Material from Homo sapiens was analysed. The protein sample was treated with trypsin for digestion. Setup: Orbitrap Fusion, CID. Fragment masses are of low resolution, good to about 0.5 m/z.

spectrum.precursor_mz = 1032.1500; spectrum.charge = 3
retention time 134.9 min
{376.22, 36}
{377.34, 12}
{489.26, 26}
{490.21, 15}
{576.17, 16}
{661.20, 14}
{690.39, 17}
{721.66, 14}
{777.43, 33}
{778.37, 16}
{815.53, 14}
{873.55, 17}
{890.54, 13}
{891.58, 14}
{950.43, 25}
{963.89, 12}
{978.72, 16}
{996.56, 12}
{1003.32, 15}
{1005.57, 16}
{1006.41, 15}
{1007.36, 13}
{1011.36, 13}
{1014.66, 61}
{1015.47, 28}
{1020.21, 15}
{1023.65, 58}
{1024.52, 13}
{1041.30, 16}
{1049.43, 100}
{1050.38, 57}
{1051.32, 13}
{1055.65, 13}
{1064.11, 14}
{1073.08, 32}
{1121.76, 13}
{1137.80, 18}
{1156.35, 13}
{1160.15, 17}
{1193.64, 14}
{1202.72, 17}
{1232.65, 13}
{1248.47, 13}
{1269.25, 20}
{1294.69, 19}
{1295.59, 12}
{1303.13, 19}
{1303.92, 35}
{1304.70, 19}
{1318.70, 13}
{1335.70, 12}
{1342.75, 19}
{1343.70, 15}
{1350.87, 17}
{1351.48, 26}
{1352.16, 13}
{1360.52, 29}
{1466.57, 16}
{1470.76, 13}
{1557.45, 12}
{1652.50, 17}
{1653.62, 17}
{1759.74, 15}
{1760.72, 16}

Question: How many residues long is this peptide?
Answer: 26 residues.

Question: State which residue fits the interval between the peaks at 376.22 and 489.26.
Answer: The residue matching the gap of 113.04 is leucine or isoleucine (L/I), residue mass 113.08.

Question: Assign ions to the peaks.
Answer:
  376.22 y1
  377.34 y1 isotope
  489.26 y2
  690.39 y4
  777.43 y5
  778.37 y5 isotope
  815.53 y12++
  890.54 y6
  950.43 b9
  1005.57 y7
  1014.66 y16-H2O++
  1023.65 y16++
  1049.43 b10
  1050.38 b10 isotope
  1064.11 y17-H2O++
  1073.08 y17++
  1137.80 y18++
  1248.47 y9
  1294.69 b24-H2O++
  1303.92 b24++
  1335.70 y10
  1360.52 b25++
  1759.74 b16

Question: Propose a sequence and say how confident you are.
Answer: LAEGSAYEEVPTSMMYSENDISNSIK[+229.1629], probability 99%

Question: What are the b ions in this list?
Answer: b9, b10, b16, b24 and b25.